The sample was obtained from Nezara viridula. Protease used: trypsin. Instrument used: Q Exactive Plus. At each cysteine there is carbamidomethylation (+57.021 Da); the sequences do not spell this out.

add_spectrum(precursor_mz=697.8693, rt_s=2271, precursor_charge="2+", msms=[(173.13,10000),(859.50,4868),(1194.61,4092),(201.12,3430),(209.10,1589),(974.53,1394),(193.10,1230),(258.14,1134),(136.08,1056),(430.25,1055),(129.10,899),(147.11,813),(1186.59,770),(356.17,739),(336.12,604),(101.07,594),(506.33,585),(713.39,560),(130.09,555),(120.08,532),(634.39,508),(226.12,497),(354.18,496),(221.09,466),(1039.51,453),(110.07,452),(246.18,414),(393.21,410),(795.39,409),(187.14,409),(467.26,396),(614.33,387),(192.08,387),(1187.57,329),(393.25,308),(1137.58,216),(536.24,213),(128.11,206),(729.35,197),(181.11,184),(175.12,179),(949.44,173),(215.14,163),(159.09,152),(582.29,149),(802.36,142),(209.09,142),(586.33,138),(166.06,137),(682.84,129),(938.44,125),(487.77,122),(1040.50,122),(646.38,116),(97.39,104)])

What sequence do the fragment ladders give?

With m/z 697.8693 and charge 2+, the precursor has a neutral mass of 1393.724 Da.

Reading the y ions from the C-terminus, with water plus a proton (19.018) as the start:
y1 147.11: +128.09 = K
y2 246.18: +99.07 = V
y3 393.25: +147.07 = F
y4 506.33: +113.08 = L/I
y5 634.39: +128.06 = Q
y7 859.50: +225.11 = possibly P + Q (order not shown)
y8 974.53: +115.03 = D
y9 1137.58: +163.05 = Y
y10 1194.61: +57.03 = G
Mass difference, last y ion to MH+: 200.12 = possibly L/I + S, or T + V (order not shown)

From the N-terminus, the b series, with one proton (1.007) as its origin:
b2 201.12: +200.11 = possibly L/I + S, or T + V (order not shown)
b3 258.14: +57.02 = G
b5 536.24: +278.10 = possibly D + Y, or F + M (order not shown)

Combined: (200.11 Da)GYD(225.11 Da)QLFVK. These steps give only the mass of each gap. Leu and Ile weigh the same, so both are written L.

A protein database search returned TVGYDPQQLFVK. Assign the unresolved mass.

200.11 Da is TV, whose residues add up to 200.116.
225.11 Da is PQ, whose residues add up to 225.111.
Calculated mass 1393.724 Da; observed 1393.724 Da.

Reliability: 99%
Interpreted peaks: 147.11: y1+, 246.18: y2+, 393.25: y3+, 506.33: y4+, 634.39: y5+, 859.50: y7+, 430.25: y7++, 974.53: y8+, 487.77: y8++, 1137.58: y9+, 1194.61: y10+, 201.12: b2+, 258.14: b3+, 536.24: b5+, 129.10: y1-H2O+, 130.09: y1-NH3+, 173.13: a2+, 193.10: int(GY-CO), 221.09: int(GY), 226.12: int(PQ), 336.12: int(GYD), 354.18: int(PQQ), 467.26: int(PQQL), 614.33: int(PQQLF), 713.39: int(PQQLFV), 101.07: Q immonium, 120.08: F immonium, 136.08: Y immonium